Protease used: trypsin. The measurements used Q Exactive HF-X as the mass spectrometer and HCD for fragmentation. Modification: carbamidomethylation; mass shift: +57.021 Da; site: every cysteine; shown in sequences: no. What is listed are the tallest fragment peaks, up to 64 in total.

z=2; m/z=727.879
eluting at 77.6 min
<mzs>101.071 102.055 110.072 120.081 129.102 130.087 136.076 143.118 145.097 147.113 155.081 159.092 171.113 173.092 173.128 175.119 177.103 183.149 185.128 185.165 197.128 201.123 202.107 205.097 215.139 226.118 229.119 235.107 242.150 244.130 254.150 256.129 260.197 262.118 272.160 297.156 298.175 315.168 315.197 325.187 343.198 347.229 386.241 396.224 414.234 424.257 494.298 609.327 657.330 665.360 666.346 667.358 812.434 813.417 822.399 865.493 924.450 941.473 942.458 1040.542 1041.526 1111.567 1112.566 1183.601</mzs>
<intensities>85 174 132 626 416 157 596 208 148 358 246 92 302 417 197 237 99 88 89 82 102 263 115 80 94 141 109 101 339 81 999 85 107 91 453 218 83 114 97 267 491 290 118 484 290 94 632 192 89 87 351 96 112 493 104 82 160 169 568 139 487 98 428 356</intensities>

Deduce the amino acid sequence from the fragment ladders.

The precursor m/z of 727.879 at charge 2+ translates to a neutral mass of 1453.743 Da.

We read the y series from the C-terminus, starting from water plus a proton (19.018):
y1 147.113: +128.095 = K
y2 260.197: +113.084 = L/I
y3 347.229: +87.032 = S
y4 494.298: +147.069 = F
y5 609.327: +115.029 = perhaps D
y6 666.346: +57.019 = G
y7 813.417: +147.071 = F
y8 942.458: +129.041 = E
y9 1041.526: +99.068 = V
y10 1112.566: +71.040 = A
y11 1183.601: +71.035 = A
Remainder from the last y ion to MH+: 271.15 = residues left unassigned

Beginning at a proton (1.007), read the b ions from the N-terminus:
b2 173.092: +172.085 = a gap consistent with A + T
b3 272.160: +99.068 = V
b4 343.198: +71.038 = A
b5 414.234: +71.036 = A

Result: [172.085]VAAVEFG[115.029]FSLK, incomplete where a mass is shown. I and L are not distinguished.

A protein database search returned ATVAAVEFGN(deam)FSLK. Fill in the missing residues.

AT weighs 172.085, for the gap of 172.085.
N(deam) weighs 115.027, for the gap of 115.029.
Peptide mass: 1453.745 Da (calculated).

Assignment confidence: 0.99
Fragment matches:
147.113,y1
260.197,y2
347.229,y3
494.298,y4
609.327,y5
666.346,y6
813.417,y7
942.458,y8
1041.526,y9
1112.566,y10
1183.601,y11
173.092,b2
272.160,b3
343.198,b4
414.234,b5
129.102,y1-H2O
130.087,y1-NH3
924.450,y8-H2O
155.081,b2-H2O
254.150,b3-H2O
325.187,b4-H2O
396.224,b5-H2O
145.097,a2
386.241,a5
143.118,internal VA-CO
171.113,internal VA
173.128,internal TV-CO
177.103,internal FG-CO
201.123,internal TV
205.097,internal FG
229.119,internal VE
235.107,internal FS
242.150,internal VAA
102.055,imm(E)
120.081,imm(F)